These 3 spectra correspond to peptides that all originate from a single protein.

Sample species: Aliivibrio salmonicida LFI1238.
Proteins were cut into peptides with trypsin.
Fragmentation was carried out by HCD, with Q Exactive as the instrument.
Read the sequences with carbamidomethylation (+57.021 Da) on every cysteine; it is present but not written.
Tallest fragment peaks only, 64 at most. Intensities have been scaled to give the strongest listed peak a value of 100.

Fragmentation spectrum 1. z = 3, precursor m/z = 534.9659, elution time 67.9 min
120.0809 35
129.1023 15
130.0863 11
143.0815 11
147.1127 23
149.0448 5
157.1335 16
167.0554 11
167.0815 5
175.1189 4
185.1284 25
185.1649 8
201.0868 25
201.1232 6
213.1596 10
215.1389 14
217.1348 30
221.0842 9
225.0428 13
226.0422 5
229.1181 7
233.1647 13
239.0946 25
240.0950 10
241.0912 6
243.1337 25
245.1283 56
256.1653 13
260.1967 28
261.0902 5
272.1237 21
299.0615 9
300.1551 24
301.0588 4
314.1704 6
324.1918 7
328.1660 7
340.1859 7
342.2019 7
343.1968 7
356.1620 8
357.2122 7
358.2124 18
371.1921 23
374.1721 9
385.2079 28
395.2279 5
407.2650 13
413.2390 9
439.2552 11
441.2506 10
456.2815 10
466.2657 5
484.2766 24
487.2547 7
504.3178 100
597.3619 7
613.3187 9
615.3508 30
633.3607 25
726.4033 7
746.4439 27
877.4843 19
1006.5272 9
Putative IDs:
#1 LAAEVLEMIEPFIK	0.99
Annotation:
y1 +K	147.1127
y2 +I	260.1967
y3 +F	407.2650
y4 +P	504.3178
y5 +E	633.3607
y6 +I	746.4439
y7 +M	877.4843
y8 +E	1006.5272
b2 +LA	185.1284
b3 +A	256.1653
b4 +E	385.2079
b5 +V	484.2766
b6 +L	597.3619
b7 +E	726.4033
y1-H2O	129.1023
y1-NH3	130.0863
y5-H2O	615.3508
b5-H2O	466.2657
a2	157.1335
a4	357.2122
a5	456.2815
int. AA	143.0815
int. VL-CO	185.1649
int. AE	201.0868
int. EV-CO	201.1232
int. VL	213.1596
int. LE-CO	215.1389
int. PF-CO	217.1348
int. EV	229.1181
int. LE	243.1337
int. PF	245.1283
int. EM	261.0902
int. AAE	272.1237
int. AEV	300.1551
int. EVL-H2O	324.1918
int. IEP	340.1859
int. EVL	342.2019
int. LEM-H2O	356.1620
int. PFI	358.2124
int. AAEV	371.1921
int. LEM	374.1721
int. AEVL	413.2390
int. LEMI	487.2547
Imm-F	120.0809

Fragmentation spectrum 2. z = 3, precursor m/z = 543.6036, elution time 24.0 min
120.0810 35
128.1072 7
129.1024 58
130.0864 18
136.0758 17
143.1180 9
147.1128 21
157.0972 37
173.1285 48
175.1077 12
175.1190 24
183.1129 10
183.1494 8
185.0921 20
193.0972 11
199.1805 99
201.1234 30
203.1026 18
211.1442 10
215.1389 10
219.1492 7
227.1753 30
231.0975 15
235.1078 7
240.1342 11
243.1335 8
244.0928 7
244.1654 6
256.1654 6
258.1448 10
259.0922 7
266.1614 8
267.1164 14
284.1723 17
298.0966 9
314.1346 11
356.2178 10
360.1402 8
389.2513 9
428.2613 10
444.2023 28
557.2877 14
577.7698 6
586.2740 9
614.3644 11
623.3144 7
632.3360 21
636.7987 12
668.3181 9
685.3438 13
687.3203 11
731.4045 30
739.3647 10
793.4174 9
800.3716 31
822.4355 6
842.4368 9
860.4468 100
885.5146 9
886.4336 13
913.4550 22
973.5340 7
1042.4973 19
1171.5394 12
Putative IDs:
#1 VGVTTEELDQICHK	0.99
Annotation:
y1 +K	147.1128
y2 +H	284.1723
y3 +C	444.2023
y4 +I	557.2877
y5 +Q	685.3438
y6 +D	800.3716
y7 +L	913.4550
y8 +E	1042.4973
y9 +E	1171.5394
y9^2+	586.2740
y10^2+ +T	636.7987
y11^2+ +T	687.3203
b2 +VG	157.0972
b3 +V	256.1654
y1-NH3	130.0864
y2-H2O	266.1614
y5-NH3	668.3181
a2	129.1024
int. GVT-H2O	240.1342
int. GVT	258.1448
int. TEE	360.1402
Probably co-isolated: LIEVNETIR, charge 2, m/z 543.81; its peaks: y1 175.1190, b2 227.1753, b3 356.2178, y3 389.2513, y5 632.3360, y6 731.4045, y7 860.4468, y8 973.5340

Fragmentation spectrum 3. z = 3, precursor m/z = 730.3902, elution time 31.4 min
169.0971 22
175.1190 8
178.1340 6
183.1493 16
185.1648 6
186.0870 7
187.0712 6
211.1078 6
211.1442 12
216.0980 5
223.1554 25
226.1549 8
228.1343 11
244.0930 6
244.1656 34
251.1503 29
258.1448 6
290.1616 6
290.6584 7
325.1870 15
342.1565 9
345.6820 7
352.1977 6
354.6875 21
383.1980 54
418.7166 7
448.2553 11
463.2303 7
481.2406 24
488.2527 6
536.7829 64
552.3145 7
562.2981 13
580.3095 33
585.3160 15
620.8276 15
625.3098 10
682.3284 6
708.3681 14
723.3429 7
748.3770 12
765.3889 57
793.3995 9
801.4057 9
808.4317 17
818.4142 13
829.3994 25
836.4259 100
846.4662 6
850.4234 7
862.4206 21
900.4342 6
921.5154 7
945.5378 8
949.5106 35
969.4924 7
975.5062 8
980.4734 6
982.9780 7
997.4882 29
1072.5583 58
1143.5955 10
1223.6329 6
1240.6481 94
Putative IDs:
#1 HITEVQGAIPAPLNYHGFPK	0.99
Annotation:
y2 +PK	244.1656
y4 +GF	448.2553
y5 +H	585.3160
y6 +Y	748.3770
y7 +N	862.4206
y8 +L	975.5062
y8^2+	488.2527
y9 +P	1072.5583
y9^2+	536.7829
y10 +A	1143.5955
y11 +P	1240.6481
y11^2+	620.8276
b2 +HI	251.1503
b3 +T	352.1977
b4 +E	481.2406
b5 +V	580.3095
b5^2+	290.6584
b6 +Q	708.3681
b6^2+	354.6875
b7 +G	765.3889
b7^2+	383.1980
b8 +A	836.4259
b8^2+	418.7166
b9 +I	949.5106
y2-H2O	226.1549
b4-H2O	463.2303
b5-H2O	562.2981
b6-H2O^2+	345.6820
b8-H2O	818.4142
a2	223.1554
a5	552.3145
a8	808.4317
a9	921.5154
int. PA	169.0971
int. IP-CO	183.1493
int. QG	186.0870
int. IP	211.1442
int. VQ	228.1343
int. PLN	325.1870
int. HGF	342.1565
int. PLNYH	625.3098
int. PLNYHG	682.3284

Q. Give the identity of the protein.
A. Methionine aminopeptidase (map, B6EK58).

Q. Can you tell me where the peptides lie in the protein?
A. LAAEVLEMIEPFIK (20-33), VGVTTEELDQICHK (34-47), HITEVQGAIPAPLNYHGFPK (48-67).

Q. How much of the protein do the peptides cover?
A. In residues: 48 of 275, or 17%.